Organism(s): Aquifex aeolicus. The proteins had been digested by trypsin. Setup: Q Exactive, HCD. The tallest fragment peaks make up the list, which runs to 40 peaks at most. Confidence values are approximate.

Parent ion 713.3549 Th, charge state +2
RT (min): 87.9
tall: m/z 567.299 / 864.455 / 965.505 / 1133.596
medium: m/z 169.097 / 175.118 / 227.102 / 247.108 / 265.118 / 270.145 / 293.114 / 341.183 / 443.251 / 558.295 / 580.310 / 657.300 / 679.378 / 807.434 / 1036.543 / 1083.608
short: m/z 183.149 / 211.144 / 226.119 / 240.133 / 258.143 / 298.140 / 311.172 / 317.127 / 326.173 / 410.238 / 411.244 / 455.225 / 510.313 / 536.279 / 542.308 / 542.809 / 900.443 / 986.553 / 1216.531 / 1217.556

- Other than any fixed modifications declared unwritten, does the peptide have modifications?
  No.

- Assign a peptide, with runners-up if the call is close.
  EYPATGGAVYLER
Reliability: 99%

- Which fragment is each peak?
  175.118 = y1 +R, 580.310 = y4 +YLE, 679.378 = y5 +V, 807.434 = y7 +GA, 864.455 = y8 +G, 965.505 = y9 +T, 1036.543 = y10 +A, 1133.596 = y11 +P, 567.299 = y11^2, 293.114 = b2 +EY, 558.295 = y11-18^2, 265.118 = a2, 169.097 = int PA, 270.145 = int PAT, 455.225 = int PATGGA